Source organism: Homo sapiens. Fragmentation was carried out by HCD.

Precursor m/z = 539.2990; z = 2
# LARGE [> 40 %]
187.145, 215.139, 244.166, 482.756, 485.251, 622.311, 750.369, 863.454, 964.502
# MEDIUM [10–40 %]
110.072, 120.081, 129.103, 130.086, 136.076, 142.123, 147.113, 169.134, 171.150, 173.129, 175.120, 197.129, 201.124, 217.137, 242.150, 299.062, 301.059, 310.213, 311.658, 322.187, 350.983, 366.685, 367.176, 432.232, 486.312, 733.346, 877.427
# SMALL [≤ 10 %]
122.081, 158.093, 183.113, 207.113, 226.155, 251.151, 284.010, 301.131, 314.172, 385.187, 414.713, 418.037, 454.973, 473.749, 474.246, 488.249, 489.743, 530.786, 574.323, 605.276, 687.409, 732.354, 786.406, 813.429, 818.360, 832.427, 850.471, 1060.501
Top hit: ITLQHYFR, probability 99%
PTMs: none | Formula: C51H76N14O12 | Calculated mass: 1076.5767 Da | Matched intensity: 63% | Bonds covered: 7 of 7 | Residues the ladder does not order: none
Matched peaks:
- 622.311: y4
- 863.454: y6
- 750.369: y5
- 187.145: a2
- 482.756: y7^2
- 215.139: b2
- 964.502: y7
- 485.251: y3
- 175.120: y1
- 197.129: b2-18
- 432.232: y6^2
- 136.076: imm. Y
- 110.072: imm. H
- 367.176: y5-17^2
- 310.213: b3-18
- 322.187: y2
- 311.658: y4^2
- 120.081: imm. F
- 733.346: y5-17
- 242.150: int. LQ
- 474.246: y7-17^2
- 473.749: y7-18^2
- 530.786: p-17^2
- 301.131: int. HY
- 158.093: y1-17